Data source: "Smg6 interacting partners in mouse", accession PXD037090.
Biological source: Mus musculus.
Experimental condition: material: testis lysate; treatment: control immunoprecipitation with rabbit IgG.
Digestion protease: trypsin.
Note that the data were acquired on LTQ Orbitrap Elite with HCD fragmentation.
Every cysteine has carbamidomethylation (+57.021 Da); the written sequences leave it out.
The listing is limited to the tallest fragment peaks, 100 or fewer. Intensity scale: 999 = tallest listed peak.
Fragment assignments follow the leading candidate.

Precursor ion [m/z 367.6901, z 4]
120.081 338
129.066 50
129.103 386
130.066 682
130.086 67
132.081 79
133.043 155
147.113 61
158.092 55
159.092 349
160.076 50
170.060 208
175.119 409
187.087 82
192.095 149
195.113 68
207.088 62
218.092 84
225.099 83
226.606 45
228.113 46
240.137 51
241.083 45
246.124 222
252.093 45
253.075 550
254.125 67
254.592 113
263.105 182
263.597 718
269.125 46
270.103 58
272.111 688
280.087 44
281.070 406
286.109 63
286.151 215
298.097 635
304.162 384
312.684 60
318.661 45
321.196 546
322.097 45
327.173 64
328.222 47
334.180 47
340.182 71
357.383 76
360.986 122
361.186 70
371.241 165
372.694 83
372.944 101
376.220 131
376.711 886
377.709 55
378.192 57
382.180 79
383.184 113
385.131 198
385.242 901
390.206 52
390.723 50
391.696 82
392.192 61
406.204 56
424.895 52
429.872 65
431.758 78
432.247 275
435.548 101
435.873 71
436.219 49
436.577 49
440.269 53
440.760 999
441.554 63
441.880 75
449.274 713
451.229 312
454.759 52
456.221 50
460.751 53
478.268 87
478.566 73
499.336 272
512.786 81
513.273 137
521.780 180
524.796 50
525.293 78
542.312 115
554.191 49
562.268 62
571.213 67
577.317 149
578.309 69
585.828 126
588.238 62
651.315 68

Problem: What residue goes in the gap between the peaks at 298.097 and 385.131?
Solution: The gap is 87.034, which matches serine (S), residue mass 87.032.

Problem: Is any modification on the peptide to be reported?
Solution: None to report.

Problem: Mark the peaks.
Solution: 147.113 (y(1)), 499.336 (y(4)), 328.222 (y(5)(2+)), 385.242 (y(6)(2+)), 449.274 (y(7)(2+)), 542.312 (y(8)(2+)), 585.828 (y(9)(2+)), 436.577 (y(10)(3+)), 298.097 (b(2)), 385.131 (b(3)), 571.213 (b(4)), 286.109 (b(4)(2+)), 129.103 (y(1)-18), 130.086 (y(1)-17), 440.760 (y(7)-17(2+)), 577.317 (y(9)-17(2+)), 280.087 (b(2)-18), 133.043 (a(1)), 270.103 (a(2)), 159.092 (imm(W))

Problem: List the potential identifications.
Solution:
- CHSWQNRPVRK: confident, 99%